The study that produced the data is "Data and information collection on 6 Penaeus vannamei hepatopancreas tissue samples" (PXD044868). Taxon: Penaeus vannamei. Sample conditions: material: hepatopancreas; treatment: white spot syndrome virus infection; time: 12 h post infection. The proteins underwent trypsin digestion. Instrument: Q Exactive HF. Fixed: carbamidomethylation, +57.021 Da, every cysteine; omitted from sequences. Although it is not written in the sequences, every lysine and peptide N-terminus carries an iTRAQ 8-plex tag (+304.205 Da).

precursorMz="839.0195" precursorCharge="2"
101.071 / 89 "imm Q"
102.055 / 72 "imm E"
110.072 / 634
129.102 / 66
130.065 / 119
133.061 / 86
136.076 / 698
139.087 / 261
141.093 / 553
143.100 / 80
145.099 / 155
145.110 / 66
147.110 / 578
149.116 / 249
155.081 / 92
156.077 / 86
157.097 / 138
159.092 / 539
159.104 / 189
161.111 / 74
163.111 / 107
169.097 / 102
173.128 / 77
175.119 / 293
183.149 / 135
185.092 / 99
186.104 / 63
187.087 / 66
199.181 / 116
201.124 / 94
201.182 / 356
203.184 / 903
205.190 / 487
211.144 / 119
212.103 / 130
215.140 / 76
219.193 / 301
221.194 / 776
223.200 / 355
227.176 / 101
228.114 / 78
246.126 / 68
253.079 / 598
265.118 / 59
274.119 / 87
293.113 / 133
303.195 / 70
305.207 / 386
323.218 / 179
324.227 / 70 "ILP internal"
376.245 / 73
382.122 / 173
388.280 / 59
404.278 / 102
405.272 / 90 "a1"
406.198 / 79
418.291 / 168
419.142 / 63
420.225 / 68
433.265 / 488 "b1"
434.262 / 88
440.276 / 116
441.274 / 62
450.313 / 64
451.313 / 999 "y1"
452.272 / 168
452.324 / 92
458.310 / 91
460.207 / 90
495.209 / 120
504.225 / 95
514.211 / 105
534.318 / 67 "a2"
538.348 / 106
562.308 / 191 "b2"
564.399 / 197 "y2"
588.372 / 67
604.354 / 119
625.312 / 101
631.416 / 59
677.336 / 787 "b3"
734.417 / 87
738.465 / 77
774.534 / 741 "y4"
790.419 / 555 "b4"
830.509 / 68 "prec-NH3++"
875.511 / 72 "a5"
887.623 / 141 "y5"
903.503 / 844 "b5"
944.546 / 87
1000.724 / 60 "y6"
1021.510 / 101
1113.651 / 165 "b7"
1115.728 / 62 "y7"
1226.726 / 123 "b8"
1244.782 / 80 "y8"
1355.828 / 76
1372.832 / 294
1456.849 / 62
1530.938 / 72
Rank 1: QEDILPLLK
Est. probability: 99%
Other possibilities: none
PTMs: only the fixed ones; Molecular formula: C63[13C]14H133N17[15N]2O21; Calculated mass: 1676.0334 Da; Explained intensity: 29%; Backbone bonds with an ion: 7 of 8; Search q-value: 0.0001; Protein: Xanthine dehydrogenase (C7M84_013571, A0A3R7NW33); Protein's organism: Penaeus vannamei; Neutral mass: 1676.024 Da; Order taken from the database: P6-L7